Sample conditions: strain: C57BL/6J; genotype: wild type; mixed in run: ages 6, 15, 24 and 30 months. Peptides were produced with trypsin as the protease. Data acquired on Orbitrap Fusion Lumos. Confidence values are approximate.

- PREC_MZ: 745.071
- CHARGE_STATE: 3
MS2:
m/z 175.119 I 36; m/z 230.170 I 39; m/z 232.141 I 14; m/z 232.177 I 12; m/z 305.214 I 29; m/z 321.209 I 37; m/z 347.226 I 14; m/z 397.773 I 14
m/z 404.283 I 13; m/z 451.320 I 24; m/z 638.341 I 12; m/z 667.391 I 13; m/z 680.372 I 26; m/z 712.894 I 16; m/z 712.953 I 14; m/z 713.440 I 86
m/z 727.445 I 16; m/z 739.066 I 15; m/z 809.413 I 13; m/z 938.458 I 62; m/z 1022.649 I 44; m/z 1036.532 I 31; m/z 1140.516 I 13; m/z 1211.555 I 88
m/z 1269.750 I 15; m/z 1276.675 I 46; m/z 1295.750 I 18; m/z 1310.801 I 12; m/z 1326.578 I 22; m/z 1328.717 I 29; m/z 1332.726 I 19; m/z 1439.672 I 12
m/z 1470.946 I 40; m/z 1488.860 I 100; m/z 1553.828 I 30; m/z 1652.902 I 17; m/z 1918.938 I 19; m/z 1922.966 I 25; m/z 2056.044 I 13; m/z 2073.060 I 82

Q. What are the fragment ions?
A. y1 (175.119); cleaved tag (305.214); b2(2+) (397.773); y6 (680.372); b8(2+) (712.894); prec-H2O(3+) (739.066); y7 (809.413); y8 (938.458); b4 (1022.649); y10 (1140.516); y11 (1211.555); b7 (1295.750); y12 (1326.578); y13 (1439.672); b9 (1553.828); b10 (1652.902)

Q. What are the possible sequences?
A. (+304.21)-GK(+304.21)LDASDEEVYTAAR
Confidence in the match: secure

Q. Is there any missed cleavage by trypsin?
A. No cut occurred after K2, so the count is 1.

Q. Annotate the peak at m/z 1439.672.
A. m/z: 1439.672 | Ion: y13 | Description: the last 13 residues (LDASDEEVYTAAR), charge 1+

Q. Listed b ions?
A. b2, b4, b7, b8, b9 and b10.

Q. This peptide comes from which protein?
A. Mitochondrial potassium channel ATP-binding subunit (Abcb8, Q9CXJ4), residues 554 to 568.